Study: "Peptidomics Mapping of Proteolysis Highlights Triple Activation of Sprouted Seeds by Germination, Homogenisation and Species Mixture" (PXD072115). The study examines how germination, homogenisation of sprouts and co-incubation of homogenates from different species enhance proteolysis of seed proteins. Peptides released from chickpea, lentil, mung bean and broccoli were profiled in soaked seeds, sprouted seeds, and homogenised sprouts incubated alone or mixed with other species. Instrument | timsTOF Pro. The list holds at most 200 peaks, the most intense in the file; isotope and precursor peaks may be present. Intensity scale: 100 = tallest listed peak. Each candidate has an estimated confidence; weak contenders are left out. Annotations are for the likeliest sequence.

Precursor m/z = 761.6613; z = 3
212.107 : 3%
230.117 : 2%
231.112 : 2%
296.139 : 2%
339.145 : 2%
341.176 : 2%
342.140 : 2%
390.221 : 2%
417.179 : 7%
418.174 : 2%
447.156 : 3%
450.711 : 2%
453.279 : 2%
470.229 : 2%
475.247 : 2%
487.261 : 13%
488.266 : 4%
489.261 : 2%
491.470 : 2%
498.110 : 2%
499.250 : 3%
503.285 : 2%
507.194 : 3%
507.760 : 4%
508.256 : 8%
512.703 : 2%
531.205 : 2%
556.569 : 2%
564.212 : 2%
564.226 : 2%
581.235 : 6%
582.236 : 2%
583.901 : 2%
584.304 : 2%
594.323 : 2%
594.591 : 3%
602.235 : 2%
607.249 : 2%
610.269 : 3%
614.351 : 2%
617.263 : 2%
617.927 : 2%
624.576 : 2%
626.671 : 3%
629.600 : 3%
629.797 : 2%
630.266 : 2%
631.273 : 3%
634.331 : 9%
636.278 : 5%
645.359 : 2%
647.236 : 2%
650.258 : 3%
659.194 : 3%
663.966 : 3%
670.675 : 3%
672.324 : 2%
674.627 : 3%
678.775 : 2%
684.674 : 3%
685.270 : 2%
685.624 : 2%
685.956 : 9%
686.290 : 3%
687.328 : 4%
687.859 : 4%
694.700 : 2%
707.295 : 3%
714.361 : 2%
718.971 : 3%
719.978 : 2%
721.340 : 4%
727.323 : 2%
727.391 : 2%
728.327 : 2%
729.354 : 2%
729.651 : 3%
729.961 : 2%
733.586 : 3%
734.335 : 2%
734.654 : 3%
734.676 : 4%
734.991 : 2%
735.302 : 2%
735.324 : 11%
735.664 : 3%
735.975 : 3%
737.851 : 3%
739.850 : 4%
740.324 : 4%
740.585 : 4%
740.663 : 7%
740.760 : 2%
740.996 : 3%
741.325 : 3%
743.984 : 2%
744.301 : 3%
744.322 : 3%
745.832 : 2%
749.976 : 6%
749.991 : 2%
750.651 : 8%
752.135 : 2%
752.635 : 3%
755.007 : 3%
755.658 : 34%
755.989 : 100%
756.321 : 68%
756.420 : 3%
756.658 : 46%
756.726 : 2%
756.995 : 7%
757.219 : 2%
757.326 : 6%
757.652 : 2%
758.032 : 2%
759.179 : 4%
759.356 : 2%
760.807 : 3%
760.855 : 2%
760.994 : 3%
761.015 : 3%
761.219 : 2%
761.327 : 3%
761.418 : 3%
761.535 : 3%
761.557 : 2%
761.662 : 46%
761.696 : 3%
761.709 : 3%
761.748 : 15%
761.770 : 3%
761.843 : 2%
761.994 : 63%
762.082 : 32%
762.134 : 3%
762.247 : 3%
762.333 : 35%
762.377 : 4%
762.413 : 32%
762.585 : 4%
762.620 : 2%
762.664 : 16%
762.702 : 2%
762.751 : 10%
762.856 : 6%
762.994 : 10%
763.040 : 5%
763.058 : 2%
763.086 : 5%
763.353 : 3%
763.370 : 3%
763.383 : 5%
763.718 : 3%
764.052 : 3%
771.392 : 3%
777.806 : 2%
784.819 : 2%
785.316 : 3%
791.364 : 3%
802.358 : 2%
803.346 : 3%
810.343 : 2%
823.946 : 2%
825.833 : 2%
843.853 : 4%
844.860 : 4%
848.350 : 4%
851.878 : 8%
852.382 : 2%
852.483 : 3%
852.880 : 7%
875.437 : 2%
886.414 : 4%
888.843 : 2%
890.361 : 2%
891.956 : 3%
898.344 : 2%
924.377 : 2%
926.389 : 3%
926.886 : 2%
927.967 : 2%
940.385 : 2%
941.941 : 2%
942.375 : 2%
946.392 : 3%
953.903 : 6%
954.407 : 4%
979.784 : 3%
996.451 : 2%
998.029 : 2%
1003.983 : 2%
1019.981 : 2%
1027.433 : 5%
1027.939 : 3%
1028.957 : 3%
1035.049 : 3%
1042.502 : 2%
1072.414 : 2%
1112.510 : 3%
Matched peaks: b_2-H2O at 212.107, b_2 at 230.117, b_4-NH3 at 417.179, y_4-NH3 at 470.229, y_4 at 487.261, y_4 isotope at 488.266, y_8-NH3²⁺ at 499.250, y_8²⁺ at 507.760, b_5-NH3 at 564.212, b_5 at 581.235, b_5 isotope at 582.236, y_5 at 634.331, y_12-H2O²⁺ at 735.324, precursor-H2O³⁺ at 755.658, precursor-NH3³⁺ at 755.989, precursor-NH3³⁺ isotope at 756.321, precursor-NH3³⁺ 2nd isotope at 756.658, precursor-NH3³⁺ 3rd isotope at 756.995, precursor³⁺ at 761.662, y_6 at 771.392, y_14²⁺ at 851.878, y_14²⁺ isotope at 852.382, y_7 at 886.414, b_15-NH3²⁺ at 890.361, y_16²⁺ at 953.903, y_16²⁺ isotope at 954.407, y_17²⁺ at 1027.433, y_17²⁺ isotope at 1027.939, y_9-NH3 at 1112.510
Shortlist:
#1 QTFGM[Oxidation]TNDDQDKDHFPTNR: strong
Theoretical neutral mass: 2281.9658 Da; Error: -1.6 ppm; Share of listed intensity explained: 38%; Cleavages seen: 8 of 18; Protein match: Late embryogenesis abundant protein 2 (O49817); Protein positions: 136-154; Species: Cicer arietinum; Precursor neutral mass: 2281.962 Da; Residues the ladder does not order: Q1-T2, G4-M5, T6-D11, P16-R19